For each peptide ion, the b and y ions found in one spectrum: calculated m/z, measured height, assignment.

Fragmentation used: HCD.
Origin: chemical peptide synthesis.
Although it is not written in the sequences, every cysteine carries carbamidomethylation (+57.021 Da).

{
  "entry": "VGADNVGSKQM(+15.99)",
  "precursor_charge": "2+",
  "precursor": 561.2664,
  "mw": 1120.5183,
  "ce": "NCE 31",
  "peak_list": {"157.10": [0.16, "b2+"], "166.05": [0.08, "y1+"], "228.13": [0.08, "b3+"], "294.11": [0.11, "y2+"], "343.16": [0.11, "b4+"], "422.21": [0.08, "y3+"], "457.20": [0.12, "b5+"], "509.24": [0.10, "y4+"], "556.27": [0.10, "b6+"], "566.26": [1.00, "y5+"], "665.33": [0.20, "y6+"], "779.37": [0.12, "y7+"], "894.40": [0.12, "y8+"], "965.44": [0.05, "y9+"], "1022.46": [0.11, "y10+"]}
}

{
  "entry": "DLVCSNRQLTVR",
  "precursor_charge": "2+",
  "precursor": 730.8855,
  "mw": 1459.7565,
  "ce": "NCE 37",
  "peak_list": {"175.12": [0.68, "y1+"], "229.12": [0.81, "b2+"], "274.19": [0.10, "y2+"], "328.19": [0.14, "b3+"], "375.24": [0.10, "y3+"], "443.76": [0.03, "y7++"], "487.28": [0.04, "y8++"], "488.32": [0.10, "y4+"], "567.30": [0.04, "y9++"], "616.38": [0.12, "y5+"], "616.83": [0.10, "y10++"], "673.37": [1.00, "y11++"], "845.39": [0.11, "b7+"], "973.45": [0.05, "b8+"], "1086.54": [0.08, "b9+"], "1187.58": [0.13, "b10+"], "1286.65": [0.06, "b11+"]}
}

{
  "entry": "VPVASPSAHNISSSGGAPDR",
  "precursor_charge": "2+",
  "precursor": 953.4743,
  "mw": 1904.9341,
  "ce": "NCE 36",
  "peak_list": {"175.12": [0.34, "y1+"], "197.13": [0.87, "b2+"], "296.20": [0.15, "b3+"], "367.23": [0.19, "b4+"], "387.20": [0.20, "y3+"], "454.27": [0.09, "b5+"], "572.28": [0.10, "y6+"], "599.28": [0.13, "y12++"], "659.31": [0.09, "y7+"], "678.32": [0.09, "y14++"], "726.84": [0.50, "y15++"], "746.34": [0.18, "y8+"], "770.36": [0.16, "y16++"], "805.88": [0.11, "y17++"], "833.37": [0.58, "y9+"], "903.94": [0.30, "y19++"], "946.46": [0.38, "y10+"], "960.49": [0.06, "b10+"], "1060.50": [0.56, "y11+"], "1197.56": [0.48, "y12+"], "1268.60": [0.13, "y13+"], "1355.63": [0.14, "y14+"], "1452.68": [1.00, "y15+"], "1539.71": [0.31, "y16+"], "1610.75": [0.30, "y17+"], "1709.82": [0.10, "y18+"]}
}

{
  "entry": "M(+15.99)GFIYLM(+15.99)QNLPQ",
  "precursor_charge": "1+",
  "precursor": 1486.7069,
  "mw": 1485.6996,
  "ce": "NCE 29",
  "peak_list": {"205.06": [0.05, "b2+"], "244.13": [0.37, "y2+"], "352.13": [0.31, "b3+"], "357.21": [0.06, "y3+"], "465.22": [0.26, "b4+"], "471.26": [0.01, "y4+"], "628.28": [0.48, "b5+"], "741.36": [0.48, "b6+"], "746.35": [0.11, "y6+"], "859.43": [0.05, "y7+"], "888.40": [0.32, "b7+"], "1016.46": [0.22, "b8+"], "1022.50": [0.06, "y8+"], "1130.50": [0.57, "b9+"], "1135.58": [0.04, "y9+"], "1243.58": [1.00, "b10+"], "1340.64": [0.02, "b11+"]}
}

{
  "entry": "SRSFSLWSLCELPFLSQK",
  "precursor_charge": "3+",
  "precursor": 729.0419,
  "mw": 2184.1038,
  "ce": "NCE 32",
  "peak_list": {"147.11": [0.08, "y1+"], "244.14": [0.02, "b2+"], "275.17": [0.06, "y2+"], "360.21": [0.14, "y6++"], "362.20": [0.24, "y3+"], "432.72": [0.02, "b7++"], "475.29": [0.12, "y4+"], "476.24": [0.03, "b8++"], "478.24": [0.02, "b4+"], "532.78": [0.01, "b9++"], "561.29": [0.02, "y9++"], "565.27": [0.05, "b5+"], "622.36": [0.07, "y5+"], "677.32": [0.02, "b11++"], "678.36": [0.27, "b6+"], "719.41": [1.00, "y6+"], "832.49": [0.24, "y7+"], "864.44": [0.23, "b7+"], "951.47": [0.23, "b8+"], "961.54": [0.23, "y8+"], "1064.55": [0.20, "b9+"], "1121.57": [0.26, "y9+"], "1234.65": [0.06, "y10+"], "1321.68": [0.04, "y11+"], "1353.63": [0.09, "b11+"], "1466.71": [0.04, "b12+"]}
}

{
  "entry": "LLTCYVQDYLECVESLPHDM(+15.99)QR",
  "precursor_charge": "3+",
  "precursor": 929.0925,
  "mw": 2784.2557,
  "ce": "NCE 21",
  "peak_list": {"227.18": [0.56, "b2+"], "328.22": [0.29, "b3+"], "400.18": [0.27, "y6++"], "450.21": [0.07, "y3+"], "488.25": [0.18, "b4+"], "500.24": [0.11, "y8++"], "564.76": [0.07, "y9++"], "651.32": [0.18, "b5+"], "694.31": [0.11, "y11++"], "750.39": [0.29, "b6+"], "799.35": [0.49, "y6+"], "878.44": [0.13, "b7+"], "896.90": [0.22, "y14++"], "912.44": [0.09, "y7+"], "954.42": [0.53, "y15++"], "993.47": [0.11, "b8+"], "1018.45": [1.00, "y16++"], "1067.98": [0.62, "y17++"], "1149.51": [0.53, "y18++"], "1156.53": [0.09, "b9+"], "1229.53": [0.58, "y19++"], "1280.05": [0.69, "y20++"]}
}

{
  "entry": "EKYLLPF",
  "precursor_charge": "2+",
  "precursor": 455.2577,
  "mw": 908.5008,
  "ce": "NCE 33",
  "peak_list": {"166.09": [0.04, "y1+"], "258.14": [0.08, "b2+"], "263.14": [1.00, "y2+"], "376.22": [0.03, "y3+"], "421.21": [0.03, "b3+"], "534.29": [0.08, "b4+"], "647.38": [0.09, "b5+"]}
}

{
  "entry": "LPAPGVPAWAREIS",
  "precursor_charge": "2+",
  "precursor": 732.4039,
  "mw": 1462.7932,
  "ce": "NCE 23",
  "peak_list": {"211.14": [0.24, "b2+"], "219.13": [0.01, "y2+"], "282.18": [0.45, "b3+"], "379.23": [0.03, "b4+"], "436.26": [0.02, "b5+"], "465.25": [0.03, "y8++"], "504.28": [0.02, "y4+"], "535.32": [0.62, "b6+"], "558.82": [0.02, "b11++"], "575.31": [0.06, "y5+"], "591.82": [1.00, "y11++"], "623.34": [0.08, "b12++"], "627.34": [0.39, "y12++"], "675.86": [0.55, "y13++"], "679.88": [0.46, "b13++"], "703.41": [0.02, "b8+"], "761.39": [0.03, "y6+"], "889.49": [0.02, "b9+"], "929.48": [0.72, "y8+"], "960.53": [0.01, "b10+"], "1028.55": [0.02, "y9+"], "1085.57": [0.03, "y10+"], "1182.63": [0.35, "y11+"], "1253.66": [0.13, "y12+"]}
}

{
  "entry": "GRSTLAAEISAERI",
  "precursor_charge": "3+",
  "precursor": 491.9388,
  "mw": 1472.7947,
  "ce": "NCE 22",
  "peak_list": {"132.10": [0.04, "y1+"], "288.16": [0.08, "y5++"], "288.20": [0.03, "y2+"], "293.67": [0.02, "b6++"], "329.19": [0.12, "b7++"], "344.70": [0.17, "y6++"], "393.71": [0.29, "b8++"], "409.22": [0.02, "y7++"], "417.25": [0.14, "y3+"], "450.25": [0.12, "b9++"], "488.28": [0.31, "y4+"], "493.77": [0.09, "b10++"], "515.29": [0.06, "b5+"], "575.31": [1.00, "y5+"], "586.33": [0.20, "b6+"], "587.33": [0.04, "y11++"], "657.37": [0.23, "b7+"], "671.86": [0.03, "b13++"], "688.40": [0.27, "y6+"], "786.41": [0.70, "b8+"], "817.44": [0.08, "y7+"], "888.48": [0.02, "y8+"], "899.49": [0.05, "b9+"]}
}